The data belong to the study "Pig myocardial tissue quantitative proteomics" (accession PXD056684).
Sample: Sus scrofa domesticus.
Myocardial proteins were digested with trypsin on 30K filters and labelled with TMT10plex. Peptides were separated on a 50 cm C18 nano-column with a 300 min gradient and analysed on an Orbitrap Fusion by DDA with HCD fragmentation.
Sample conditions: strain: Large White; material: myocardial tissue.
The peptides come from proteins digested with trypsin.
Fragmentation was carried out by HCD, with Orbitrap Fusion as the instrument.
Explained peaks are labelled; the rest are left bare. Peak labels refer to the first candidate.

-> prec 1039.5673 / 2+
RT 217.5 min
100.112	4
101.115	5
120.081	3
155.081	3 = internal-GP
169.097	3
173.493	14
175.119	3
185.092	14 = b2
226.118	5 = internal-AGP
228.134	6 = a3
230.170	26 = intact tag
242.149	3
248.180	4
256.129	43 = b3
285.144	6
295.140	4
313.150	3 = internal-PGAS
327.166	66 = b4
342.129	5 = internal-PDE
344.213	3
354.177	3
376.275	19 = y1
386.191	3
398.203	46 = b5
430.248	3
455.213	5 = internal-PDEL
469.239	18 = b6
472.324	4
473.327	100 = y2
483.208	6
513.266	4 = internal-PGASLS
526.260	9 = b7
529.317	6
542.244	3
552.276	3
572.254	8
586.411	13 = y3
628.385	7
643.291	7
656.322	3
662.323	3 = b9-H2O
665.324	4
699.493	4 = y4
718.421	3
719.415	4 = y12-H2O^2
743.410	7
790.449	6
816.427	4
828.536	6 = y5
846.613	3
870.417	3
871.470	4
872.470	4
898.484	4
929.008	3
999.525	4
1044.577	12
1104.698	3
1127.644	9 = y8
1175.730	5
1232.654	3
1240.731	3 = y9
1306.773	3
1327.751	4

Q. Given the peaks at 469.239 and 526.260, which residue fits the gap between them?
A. The distance between the peaks is 57.021, which fits the residue mass of glycine (G), 57.021.

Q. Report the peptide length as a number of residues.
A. Length: 20 residues.

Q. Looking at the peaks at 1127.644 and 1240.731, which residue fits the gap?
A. They sit 113.087 apart, and that matches leucine or isoleucine (L/I) (residue mass 113.084).

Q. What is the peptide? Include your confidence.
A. [+42.0106]-AAAAAAGPGASLSPDELLPK[+229.1629], 0.99

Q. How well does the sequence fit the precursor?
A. The calculated m/z equals 1039.5702; accordingly, the error equals -2.8 ppm.

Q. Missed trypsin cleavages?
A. None present.

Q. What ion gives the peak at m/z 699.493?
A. Ion y4 is the peak at m/z 699.493: the last 4 residues (LLPK), charge 1+.